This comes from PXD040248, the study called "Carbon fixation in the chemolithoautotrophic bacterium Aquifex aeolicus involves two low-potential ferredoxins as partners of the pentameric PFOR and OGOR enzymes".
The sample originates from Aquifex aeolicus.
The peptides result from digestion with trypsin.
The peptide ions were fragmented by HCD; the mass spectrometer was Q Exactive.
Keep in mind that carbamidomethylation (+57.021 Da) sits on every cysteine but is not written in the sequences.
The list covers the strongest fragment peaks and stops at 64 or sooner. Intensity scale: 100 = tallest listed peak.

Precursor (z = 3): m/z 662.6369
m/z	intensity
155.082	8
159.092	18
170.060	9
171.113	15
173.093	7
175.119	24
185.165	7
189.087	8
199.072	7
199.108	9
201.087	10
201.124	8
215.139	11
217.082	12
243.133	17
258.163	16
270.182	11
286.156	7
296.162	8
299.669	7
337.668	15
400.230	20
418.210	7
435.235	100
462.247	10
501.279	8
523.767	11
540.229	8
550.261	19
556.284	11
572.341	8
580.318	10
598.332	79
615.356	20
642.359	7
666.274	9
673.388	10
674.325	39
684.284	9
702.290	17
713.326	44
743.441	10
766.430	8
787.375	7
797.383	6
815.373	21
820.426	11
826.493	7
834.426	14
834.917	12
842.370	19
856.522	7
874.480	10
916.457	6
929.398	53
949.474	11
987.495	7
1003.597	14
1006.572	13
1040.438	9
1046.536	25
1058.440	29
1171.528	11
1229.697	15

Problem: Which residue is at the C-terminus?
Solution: Arginine [R].

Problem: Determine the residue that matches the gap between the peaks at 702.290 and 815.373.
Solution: Gap of 113.083 observed, consistent with residue mass 113.084 for leucine or isoleucine (L/I).

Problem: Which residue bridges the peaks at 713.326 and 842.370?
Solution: That is a gap of 129.044, so it matches glutamate (E) (residue mass 129.043).

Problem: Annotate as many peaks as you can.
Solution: 175.12 = y1 +R | 435.24 = y3 +PY | 550.26 = y4 +D | 713.33 = y5 +Y | 842.37 = y6 +E | 929.40 = y7 +S | 1058.44 = y8 +E | 1171.53 = y9 +L | 201.09 = b2 +EA | 702.29 = b7 | 815.37 = b8 +L | 418.21 = y3-NH3 | 1040.44 = y8-H2O | 296.16 = b3-H2O | 540.23 = b5-H2O | 684.28 = b7-H2O | 173.09 = a2 | 171.11 = internal GL | 189.09 = internal ES-CO | 199.07 = internal ES-H2O | 215.14 = internal LE-CO | 217.08 = internal ES | 243.13 = internal LE

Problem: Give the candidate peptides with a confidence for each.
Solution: EALEDSGLLESEYDPYR (confidence 99%)

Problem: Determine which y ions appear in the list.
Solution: y1, y3, y4, y5, y6, y7, y8 and y9.